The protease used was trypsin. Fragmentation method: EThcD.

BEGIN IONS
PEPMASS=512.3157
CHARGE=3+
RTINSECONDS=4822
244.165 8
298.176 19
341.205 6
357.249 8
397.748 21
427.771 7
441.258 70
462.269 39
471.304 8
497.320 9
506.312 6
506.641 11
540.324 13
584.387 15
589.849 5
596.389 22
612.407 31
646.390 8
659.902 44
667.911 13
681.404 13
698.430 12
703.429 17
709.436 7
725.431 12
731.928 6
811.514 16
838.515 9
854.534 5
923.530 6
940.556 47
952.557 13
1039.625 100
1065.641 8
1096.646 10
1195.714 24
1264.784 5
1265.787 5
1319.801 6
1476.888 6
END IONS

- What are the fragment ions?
    244.165 y2
  341.205 b6++
  357.249 y3
  397.748 b7++
  427.771 y8++
  462.269 b8++
  471.304 c4
  497.320 z5
  506.312 precursor-H2O+++
  506.641 precursor-NH3+++
  584.387 c5
  589.849 b11++
  596.389 z6
  612.407 y6
  646.390 b12++
  659.902 z12++
  667.911 y12++
  681.404 b6
  698.430 c6
  703.429 c13++
  709.436 z13++
  725.431 z7
  811.514 c7
  838.515 z8
  854.534 y8
  923.530 b8
  940.556 c8
  952.557 z9
  1039.625 c9
  1065.641 z10
  1096.646 c10
  1195.714 c11
  1319.801 z12+H

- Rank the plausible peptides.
  TVRPLNIEVGVLPK (almost certain)

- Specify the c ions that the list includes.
  c4, c5, c6, c7, c8, c9, c10, c11 and c13.

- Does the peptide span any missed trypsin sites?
  There are none.

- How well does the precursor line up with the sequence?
  Error in ppm: +0.7 (calculated m/z 512.3154).

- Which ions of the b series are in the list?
  b6, b7, b8, b11 and b12.